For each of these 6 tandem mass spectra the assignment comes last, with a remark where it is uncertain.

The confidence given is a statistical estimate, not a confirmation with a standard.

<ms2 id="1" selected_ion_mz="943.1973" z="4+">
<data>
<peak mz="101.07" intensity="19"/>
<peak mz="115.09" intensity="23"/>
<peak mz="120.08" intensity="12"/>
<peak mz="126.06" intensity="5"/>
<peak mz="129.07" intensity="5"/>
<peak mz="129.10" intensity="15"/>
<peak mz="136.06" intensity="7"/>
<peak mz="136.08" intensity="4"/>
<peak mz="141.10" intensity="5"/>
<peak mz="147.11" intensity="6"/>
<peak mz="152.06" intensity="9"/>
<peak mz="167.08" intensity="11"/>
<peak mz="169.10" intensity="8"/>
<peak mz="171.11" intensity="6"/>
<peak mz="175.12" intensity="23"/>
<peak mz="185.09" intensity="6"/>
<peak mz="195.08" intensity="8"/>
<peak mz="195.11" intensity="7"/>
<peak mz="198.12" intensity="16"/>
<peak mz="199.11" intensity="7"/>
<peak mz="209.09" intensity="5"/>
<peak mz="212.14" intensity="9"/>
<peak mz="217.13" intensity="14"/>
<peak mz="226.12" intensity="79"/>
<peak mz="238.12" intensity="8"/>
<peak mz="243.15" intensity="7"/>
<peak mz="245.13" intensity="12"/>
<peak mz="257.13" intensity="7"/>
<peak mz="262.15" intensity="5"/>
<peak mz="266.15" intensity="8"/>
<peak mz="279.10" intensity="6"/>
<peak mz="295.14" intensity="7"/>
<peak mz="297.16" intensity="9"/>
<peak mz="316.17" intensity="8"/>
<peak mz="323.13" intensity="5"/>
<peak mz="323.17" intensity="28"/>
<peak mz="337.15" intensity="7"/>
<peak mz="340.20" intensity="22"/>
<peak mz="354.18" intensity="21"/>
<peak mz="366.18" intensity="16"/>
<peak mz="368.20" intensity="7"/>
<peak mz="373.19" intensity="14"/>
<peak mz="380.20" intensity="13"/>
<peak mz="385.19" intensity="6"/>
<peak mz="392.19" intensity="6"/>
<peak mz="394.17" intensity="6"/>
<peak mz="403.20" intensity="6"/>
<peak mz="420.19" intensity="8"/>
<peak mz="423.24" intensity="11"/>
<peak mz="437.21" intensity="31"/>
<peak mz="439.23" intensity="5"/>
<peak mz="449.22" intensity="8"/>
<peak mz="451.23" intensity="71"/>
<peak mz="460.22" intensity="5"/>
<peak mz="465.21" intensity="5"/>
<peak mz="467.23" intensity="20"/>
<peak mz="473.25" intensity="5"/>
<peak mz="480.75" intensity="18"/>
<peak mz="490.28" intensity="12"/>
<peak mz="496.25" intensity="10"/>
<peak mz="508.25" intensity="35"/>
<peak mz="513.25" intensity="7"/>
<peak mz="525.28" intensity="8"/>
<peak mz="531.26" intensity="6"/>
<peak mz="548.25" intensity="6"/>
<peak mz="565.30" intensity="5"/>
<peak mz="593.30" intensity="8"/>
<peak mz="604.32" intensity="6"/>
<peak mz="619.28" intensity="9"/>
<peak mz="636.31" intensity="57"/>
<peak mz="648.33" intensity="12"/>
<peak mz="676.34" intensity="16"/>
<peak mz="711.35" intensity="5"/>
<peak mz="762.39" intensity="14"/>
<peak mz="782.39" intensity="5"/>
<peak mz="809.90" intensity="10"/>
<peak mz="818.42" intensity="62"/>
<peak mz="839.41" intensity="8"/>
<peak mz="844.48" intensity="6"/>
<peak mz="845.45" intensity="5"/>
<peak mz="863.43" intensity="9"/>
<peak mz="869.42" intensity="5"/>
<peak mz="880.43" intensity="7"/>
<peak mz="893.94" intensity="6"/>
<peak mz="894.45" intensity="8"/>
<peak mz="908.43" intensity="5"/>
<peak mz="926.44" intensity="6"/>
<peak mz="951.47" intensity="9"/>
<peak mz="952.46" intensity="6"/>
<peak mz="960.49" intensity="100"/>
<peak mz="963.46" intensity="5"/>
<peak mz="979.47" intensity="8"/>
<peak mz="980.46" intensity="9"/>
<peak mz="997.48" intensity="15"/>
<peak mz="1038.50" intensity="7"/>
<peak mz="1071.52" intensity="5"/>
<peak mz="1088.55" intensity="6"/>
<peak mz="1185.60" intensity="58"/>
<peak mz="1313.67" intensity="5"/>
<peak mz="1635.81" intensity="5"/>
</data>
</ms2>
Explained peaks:
175.12,y(1)
490.28,y(4)
604.32,y(5)
762.39,y(7)
863.43,y(8)
960.49,y(9)
480.75,y(9) 2+
1088.55,y(10)
1185.60,y(11)
593.30,y(11) 2+
1313.67,y(12)
1635.81,y(15)
818.42,y(15) 2+
473.25,y(4)-NH3
373.19,y(7)-NH3 2+
1071.52,y(10)-NH3
648.33,y(12)-H2O 2+
809.90,y(15)-NH3 2+
238.12,b(3)-H3PO4
366.18,b(4)-H3PO4
437.21,b(5)-H3PO4
508.25,b(6)-H3PO4
636.31,b(7)-H3PO4
880.43,b(9)-H3PO4
951.47,b(10)-H3PO4
1038.50,b(11)-H3PO4
141.10,internal-PA-CO
167.08,internal-SP-H2O
169.10,internal-PA
171.11,internal-PT-CO
185.09,internal-SP
195.11,internal-PP
198.12,internal-PQ-CO
199.11,internal-PT
217.13,internal-PF-CO
226.12,internal-PQ
245.13,internal-PF
257.13,internal-QQ
266.15,internal-PPA
297.16,internal-PQA
316.17,internal-PFA
323.17,internal-PPQ
354.18,internal-PQQ
368.20,internal-PQAA
380.20,internal-PPAN
403.20,internal-PFAS
451.23,internal-PPQQ
460.22,internal-SPFQ
467.23,internal-PPANS
496.25,internal-PQAAQ
531.26,internal-PFQSA
676.34,internal-PPQQPQ
101.07,imm Q
120.08,imm F
Top hit: AS(ph)PQAAQPFASPPANSPFQSAPPQQPQPTGTNPFAR via the M+2 peak
Confidence: very likely, 95%
Modifications: phosphorylation on S2
Source protein: ENTH domain-containing protein (NCU02586, Q7SHN2)
Position in protein: 525-560
Organism: Neurospora crassa

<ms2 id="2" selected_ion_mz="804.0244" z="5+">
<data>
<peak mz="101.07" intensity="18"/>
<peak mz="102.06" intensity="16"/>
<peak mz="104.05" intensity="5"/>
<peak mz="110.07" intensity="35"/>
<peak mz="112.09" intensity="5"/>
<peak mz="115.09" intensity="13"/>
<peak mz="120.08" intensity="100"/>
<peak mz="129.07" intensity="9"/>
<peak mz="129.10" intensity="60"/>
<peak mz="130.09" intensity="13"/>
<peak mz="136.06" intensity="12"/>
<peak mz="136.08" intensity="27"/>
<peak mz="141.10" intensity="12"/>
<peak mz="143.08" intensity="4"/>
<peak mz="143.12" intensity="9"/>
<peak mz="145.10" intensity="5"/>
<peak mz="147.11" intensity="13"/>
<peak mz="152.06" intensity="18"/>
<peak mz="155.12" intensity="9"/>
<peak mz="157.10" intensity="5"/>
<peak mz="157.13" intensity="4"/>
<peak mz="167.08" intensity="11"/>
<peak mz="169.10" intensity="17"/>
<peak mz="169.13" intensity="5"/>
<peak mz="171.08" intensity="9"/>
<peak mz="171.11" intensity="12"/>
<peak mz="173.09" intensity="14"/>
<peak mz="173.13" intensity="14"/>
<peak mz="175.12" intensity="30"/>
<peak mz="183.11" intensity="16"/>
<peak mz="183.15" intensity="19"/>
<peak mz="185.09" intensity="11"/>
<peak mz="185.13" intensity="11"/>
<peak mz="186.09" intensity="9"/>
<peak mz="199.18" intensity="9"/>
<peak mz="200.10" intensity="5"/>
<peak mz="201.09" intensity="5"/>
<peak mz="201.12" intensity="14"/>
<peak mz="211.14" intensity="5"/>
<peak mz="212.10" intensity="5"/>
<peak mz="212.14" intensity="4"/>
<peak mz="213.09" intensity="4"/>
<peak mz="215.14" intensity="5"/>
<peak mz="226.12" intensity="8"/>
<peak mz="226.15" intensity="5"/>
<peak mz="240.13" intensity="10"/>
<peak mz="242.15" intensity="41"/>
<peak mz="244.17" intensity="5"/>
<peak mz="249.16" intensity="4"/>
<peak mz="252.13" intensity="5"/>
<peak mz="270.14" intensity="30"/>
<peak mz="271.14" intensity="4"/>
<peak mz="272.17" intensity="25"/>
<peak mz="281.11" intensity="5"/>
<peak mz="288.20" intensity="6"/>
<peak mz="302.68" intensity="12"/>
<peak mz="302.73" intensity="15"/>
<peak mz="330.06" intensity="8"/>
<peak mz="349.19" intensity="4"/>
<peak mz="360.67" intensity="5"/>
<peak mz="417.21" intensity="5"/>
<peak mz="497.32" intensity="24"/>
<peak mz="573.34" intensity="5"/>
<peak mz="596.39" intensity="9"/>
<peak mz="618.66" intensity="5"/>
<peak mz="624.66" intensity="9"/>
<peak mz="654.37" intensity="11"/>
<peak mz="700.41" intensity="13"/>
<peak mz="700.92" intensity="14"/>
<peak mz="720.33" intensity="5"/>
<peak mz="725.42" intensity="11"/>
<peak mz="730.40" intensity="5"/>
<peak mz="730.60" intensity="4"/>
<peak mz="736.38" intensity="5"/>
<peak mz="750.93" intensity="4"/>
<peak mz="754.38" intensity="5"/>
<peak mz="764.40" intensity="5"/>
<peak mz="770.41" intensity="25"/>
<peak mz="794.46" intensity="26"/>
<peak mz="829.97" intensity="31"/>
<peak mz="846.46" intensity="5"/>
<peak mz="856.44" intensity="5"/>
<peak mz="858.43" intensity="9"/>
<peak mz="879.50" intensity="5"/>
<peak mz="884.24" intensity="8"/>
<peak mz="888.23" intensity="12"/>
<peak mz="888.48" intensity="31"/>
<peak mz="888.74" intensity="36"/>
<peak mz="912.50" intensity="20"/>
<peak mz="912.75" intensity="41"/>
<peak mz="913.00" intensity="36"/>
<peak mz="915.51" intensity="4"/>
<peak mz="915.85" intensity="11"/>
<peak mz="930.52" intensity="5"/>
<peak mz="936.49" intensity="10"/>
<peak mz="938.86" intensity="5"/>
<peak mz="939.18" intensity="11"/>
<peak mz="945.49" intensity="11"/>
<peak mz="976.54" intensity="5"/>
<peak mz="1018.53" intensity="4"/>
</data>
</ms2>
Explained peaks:
175.12,y(1)
272.17,y(2)
497.32,y(4)
249.16,y(4) 2+
596.39,y(5)
725.42,y(6)
700.41,y(12) 2+
750.93,y(13) 2+
794.46,y(14) 2+
829.97,y(15) 2+
879.50,y(16) 2+
938.86,y(27) 3+
976.54,y(28) 3+
270.14,b(3)-H3PO4
101.07,imm Q
102.06,imm E
110.07,imm H
112.09,imm R-NH3
700.92,y(12) 2+ isotope
Top hit: SS(ph)LPPATSEHLAAASRPLSTTTVASTPRPPQVEVPKPR via the M+2 peak
Confidence: long shot, 30%
Other contenders: S(ph)SLPPATSEHLAAASRPLSTTTVASTPRPPQVEVPKPR via the M+2 peak, long shot, 20%; SSLPPATS(ph)EHLAAASRPLSTTTVASTPRPPQVEVPKPR via the M+2 peak, long shot, 10%; SSLPPAT(ph)SEHLAAASRPLSTTTVASTPRPPQVEVPKPR via the M+2 peak, long shot, 10%

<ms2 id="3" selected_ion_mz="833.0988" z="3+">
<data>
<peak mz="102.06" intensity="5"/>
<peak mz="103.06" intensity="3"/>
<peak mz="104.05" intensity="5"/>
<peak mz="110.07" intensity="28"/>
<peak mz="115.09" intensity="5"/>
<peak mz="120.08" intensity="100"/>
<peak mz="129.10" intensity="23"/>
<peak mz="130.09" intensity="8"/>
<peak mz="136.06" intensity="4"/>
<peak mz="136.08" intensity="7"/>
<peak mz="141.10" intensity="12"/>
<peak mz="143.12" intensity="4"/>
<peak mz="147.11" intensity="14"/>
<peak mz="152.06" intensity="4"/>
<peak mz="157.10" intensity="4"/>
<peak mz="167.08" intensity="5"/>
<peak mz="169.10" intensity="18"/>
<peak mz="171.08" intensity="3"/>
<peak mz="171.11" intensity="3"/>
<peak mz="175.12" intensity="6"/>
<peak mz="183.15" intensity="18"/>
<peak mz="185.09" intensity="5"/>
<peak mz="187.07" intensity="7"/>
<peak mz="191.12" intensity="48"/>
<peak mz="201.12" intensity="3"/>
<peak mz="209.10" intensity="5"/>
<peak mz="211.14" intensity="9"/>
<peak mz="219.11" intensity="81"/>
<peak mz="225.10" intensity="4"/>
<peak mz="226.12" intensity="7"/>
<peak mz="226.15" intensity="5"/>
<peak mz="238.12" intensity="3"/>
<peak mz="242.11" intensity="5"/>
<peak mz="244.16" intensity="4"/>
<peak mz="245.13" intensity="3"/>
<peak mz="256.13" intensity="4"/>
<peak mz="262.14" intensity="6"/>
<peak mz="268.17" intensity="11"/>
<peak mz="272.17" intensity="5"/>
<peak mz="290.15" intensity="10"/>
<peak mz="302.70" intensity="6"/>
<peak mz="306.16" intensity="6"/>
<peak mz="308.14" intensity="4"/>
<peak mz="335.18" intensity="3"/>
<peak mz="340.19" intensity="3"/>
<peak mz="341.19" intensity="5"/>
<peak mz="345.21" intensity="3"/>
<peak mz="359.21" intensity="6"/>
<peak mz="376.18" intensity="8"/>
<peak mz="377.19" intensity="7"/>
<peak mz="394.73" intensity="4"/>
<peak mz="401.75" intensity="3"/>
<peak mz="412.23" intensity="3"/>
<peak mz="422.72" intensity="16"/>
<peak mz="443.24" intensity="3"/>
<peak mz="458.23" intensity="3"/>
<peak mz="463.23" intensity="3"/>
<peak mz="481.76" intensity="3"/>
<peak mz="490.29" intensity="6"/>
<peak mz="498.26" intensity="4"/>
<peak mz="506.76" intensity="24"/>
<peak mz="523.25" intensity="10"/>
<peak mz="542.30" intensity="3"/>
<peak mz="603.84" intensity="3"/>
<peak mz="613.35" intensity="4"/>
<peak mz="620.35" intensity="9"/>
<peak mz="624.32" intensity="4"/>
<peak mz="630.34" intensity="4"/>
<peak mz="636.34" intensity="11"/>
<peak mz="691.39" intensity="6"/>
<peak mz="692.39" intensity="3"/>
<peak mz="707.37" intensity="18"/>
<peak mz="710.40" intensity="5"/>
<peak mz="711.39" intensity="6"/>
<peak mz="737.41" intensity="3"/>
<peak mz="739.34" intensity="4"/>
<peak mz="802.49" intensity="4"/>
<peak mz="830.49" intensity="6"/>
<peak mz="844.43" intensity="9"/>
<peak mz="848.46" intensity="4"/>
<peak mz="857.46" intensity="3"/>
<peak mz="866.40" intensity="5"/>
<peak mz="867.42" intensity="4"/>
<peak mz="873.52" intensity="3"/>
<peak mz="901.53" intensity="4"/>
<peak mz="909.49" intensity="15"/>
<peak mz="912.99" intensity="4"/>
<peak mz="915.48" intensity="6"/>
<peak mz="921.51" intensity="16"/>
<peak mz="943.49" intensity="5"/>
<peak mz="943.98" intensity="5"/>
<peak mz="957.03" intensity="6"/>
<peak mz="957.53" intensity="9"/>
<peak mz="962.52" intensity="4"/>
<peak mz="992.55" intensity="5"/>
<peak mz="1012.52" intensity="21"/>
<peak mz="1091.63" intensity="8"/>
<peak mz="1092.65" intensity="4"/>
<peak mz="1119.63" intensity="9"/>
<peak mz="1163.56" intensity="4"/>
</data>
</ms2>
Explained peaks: none
Top hit: no peptide assigned

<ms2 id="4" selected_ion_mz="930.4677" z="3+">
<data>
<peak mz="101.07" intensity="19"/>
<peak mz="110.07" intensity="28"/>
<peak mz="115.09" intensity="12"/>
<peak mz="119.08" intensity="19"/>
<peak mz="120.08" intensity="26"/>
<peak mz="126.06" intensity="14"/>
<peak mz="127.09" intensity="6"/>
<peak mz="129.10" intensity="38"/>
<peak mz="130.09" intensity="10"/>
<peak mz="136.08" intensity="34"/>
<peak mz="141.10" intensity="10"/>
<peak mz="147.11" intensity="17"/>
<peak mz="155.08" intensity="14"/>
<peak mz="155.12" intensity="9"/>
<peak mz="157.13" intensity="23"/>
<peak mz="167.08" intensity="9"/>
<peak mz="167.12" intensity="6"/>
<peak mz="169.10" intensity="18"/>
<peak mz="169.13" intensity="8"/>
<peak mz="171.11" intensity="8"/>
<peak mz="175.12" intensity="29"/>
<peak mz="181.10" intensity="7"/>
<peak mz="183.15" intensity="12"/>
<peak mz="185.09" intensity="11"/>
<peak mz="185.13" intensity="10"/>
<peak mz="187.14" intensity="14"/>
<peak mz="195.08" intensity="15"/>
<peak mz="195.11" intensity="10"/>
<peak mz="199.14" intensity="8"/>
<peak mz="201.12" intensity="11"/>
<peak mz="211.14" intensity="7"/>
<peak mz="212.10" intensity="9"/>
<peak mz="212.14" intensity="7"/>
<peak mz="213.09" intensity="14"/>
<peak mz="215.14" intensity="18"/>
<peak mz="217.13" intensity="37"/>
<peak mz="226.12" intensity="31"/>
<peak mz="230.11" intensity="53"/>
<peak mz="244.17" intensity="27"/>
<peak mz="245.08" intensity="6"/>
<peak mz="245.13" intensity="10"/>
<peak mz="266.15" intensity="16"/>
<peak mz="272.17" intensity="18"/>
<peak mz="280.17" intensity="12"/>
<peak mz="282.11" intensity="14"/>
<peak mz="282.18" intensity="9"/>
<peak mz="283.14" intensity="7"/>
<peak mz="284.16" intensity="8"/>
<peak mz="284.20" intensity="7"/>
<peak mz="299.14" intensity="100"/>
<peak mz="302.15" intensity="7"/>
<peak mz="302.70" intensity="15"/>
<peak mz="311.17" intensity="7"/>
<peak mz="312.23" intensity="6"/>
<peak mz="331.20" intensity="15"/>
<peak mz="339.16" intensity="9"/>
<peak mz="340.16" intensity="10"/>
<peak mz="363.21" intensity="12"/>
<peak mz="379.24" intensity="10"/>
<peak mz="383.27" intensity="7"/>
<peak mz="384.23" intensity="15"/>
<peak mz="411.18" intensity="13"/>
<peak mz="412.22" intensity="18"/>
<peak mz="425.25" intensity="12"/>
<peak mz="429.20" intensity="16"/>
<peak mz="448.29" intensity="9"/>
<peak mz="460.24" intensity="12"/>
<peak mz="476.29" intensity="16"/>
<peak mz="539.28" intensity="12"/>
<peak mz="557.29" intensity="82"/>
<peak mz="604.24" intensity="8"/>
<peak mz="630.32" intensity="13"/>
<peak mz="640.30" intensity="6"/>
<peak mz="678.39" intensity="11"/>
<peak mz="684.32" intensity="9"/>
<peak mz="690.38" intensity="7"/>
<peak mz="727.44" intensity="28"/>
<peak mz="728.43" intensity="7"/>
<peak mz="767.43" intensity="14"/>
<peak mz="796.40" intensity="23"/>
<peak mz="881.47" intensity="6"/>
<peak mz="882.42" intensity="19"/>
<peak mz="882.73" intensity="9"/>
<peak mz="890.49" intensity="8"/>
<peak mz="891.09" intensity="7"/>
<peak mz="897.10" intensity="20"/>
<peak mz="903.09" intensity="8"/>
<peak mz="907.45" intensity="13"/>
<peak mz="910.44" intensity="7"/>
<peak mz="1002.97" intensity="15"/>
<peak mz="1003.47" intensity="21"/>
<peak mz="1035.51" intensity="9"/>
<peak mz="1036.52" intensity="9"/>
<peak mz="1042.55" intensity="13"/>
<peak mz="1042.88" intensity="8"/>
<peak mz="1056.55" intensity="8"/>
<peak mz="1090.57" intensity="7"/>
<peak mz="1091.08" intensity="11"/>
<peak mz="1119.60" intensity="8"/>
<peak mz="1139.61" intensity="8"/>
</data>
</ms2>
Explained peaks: none
Top hit: unidentified

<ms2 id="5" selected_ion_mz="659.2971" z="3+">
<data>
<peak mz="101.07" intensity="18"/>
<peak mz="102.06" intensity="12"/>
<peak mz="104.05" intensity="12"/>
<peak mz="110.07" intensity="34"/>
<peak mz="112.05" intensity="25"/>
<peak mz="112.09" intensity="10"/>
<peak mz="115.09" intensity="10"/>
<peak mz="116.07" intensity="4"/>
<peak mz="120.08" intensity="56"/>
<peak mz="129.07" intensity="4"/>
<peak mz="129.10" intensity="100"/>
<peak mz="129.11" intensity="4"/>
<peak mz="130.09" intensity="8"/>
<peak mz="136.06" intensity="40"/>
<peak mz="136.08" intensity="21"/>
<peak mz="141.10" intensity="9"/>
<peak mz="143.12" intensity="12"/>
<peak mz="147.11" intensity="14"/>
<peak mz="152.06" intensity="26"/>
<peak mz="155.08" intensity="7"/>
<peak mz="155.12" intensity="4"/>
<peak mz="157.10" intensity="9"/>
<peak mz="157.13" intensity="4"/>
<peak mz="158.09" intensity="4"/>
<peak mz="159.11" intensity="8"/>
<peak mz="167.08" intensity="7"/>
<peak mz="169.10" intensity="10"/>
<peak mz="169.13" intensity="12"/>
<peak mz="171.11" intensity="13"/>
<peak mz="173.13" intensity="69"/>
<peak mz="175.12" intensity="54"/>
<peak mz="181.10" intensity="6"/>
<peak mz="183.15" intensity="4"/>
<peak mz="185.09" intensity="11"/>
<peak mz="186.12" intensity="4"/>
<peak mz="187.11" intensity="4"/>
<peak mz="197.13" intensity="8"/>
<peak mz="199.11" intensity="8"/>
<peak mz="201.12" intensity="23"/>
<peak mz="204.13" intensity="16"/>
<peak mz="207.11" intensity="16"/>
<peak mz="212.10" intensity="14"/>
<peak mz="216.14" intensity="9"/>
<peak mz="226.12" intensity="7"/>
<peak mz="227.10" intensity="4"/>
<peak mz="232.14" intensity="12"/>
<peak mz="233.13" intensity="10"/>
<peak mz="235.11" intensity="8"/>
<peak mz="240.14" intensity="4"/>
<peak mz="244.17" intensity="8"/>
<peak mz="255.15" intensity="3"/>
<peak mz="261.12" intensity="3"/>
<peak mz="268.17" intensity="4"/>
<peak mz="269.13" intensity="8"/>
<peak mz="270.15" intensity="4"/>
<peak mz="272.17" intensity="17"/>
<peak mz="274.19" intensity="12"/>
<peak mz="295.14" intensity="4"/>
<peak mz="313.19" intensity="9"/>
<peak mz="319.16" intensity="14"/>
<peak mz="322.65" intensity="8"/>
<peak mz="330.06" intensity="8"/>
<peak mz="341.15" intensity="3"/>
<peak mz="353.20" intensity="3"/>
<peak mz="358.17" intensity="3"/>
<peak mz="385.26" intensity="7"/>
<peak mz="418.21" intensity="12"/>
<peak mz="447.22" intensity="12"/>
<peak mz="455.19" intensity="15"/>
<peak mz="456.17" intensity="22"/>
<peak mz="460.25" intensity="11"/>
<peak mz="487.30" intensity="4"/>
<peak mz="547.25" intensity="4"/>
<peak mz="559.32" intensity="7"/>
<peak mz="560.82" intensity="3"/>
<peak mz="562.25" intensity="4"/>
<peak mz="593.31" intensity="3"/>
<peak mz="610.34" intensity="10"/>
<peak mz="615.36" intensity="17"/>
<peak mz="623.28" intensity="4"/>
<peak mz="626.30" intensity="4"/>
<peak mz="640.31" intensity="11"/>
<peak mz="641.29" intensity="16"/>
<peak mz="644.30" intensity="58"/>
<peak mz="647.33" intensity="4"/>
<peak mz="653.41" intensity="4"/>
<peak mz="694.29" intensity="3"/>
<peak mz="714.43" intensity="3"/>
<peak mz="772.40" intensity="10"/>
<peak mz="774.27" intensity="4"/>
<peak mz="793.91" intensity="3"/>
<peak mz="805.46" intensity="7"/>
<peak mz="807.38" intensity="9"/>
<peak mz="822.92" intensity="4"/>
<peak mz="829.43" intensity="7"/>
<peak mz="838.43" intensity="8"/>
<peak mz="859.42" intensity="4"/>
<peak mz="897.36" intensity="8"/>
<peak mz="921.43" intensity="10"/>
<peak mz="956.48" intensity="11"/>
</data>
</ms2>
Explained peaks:
175.12,y(1)
232.14,y(2)
181.10,y(3) 2+
418.21,y(4)
547.25,y(5)
644.30,y(6)
322.65,y(6) 2+
772.40,y(7)
859.42,y(8)
956.48,y(9)
158.09,y(1)-NH3
694.29,b(6)-H3PO4
774.27,b(6)-H2O
807.38,b(7)-H3PO4
921.43,b(8)-H3PO4
129.11,a(1)
626.30,parent-H3PO4 3+
313.19,internal-PSK
102.06,imm E
104.05,imm M
112.09,imm R-NH3
136.08,imm Y
Top hit: RS(ph)SYSMLNPSKPEGEGR via the M+1 peak
Confidence: toss-up, 40%
Other contenders: RSS(ph)YSMLNPSKPEGEGR via the M+1 peak, long shot, 35%; RSSYS(ph)MLNPSKPEGEGR via the M+1 peak, long shot, 20%
Source protein: Uncharacterized protein (NCU08452, Q7SC58)
Position in protein: 997-1013
Organism: Neurospora crassa

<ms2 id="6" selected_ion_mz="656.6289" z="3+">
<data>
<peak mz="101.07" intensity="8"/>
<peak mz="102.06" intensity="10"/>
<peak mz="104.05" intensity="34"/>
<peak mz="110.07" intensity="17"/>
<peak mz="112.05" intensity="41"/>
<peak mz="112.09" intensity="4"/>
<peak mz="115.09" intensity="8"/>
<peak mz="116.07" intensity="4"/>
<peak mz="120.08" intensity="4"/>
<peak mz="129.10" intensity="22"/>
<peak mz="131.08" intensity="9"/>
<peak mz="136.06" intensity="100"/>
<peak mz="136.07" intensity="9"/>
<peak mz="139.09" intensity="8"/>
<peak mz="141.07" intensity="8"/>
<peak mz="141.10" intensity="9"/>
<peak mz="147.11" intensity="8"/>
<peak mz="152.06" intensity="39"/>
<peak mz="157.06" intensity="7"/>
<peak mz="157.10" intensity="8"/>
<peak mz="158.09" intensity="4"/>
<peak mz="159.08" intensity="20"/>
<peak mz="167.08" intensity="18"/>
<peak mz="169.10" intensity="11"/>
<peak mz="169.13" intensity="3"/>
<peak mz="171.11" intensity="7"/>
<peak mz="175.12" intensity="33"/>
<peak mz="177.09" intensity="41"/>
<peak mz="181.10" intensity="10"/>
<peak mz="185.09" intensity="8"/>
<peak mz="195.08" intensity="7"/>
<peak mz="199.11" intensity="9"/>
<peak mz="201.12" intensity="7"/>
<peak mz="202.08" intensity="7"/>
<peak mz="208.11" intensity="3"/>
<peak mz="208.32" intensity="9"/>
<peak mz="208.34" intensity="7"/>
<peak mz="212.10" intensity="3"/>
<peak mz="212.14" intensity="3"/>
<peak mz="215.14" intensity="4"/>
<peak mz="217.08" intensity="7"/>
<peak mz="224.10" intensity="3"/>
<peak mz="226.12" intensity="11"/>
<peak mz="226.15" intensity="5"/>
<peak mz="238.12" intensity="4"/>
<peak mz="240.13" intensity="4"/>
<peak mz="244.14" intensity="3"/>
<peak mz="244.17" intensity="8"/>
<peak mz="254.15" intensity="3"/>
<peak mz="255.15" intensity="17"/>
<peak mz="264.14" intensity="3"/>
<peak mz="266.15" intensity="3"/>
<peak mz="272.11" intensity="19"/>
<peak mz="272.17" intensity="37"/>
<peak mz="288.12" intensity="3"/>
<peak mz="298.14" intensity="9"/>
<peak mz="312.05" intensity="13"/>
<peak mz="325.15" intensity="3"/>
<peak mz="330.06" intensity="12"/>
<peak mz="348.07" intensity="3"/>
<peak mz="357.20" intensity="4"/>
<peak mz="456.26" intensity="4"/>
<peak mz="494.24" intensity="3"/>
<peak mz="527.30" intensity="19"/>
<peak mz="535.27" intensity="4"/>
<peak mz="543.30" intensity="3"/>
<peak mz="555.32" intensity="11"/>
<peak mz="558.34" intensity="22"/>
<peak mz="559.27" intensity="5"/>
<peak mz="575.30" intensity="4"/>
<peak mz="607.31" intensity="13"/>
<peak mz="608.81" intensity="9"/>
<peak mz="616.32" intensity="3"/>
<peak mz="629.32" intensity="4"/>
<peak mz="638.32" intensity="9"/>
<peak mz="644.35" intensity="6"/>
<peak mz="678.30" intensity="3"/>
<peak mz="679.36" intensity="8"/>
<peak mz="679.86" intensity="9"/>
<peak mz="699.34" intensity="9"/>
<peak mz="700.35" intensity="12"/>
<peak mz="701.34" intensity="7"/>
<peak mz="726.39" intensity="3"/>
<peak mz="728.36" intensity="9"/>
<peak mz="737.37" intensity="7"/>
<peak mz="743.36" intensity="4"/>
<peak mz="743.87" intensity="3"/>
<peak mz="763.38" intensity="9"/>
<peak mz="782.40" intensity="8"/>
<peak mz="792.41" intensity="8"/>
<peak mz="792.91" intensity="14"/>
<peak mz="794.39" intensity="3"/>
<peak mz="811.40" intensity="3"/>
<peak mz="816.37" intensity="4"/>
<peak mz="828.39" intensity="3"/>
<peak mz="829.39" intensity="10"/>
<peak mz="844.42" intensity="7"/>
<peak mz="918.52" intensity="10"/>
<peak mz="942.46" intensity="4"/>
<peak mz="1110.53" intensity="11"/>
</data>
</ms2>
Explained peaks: none
Top hit: none found

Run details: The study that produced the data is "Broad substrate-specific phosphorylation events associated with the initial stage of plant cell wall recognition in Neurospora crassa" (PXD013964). This sample is of Neurospora crassa origin. Proteins were proteolysed with trypsin. The experiment used Q Exactive as its mass spectrometer.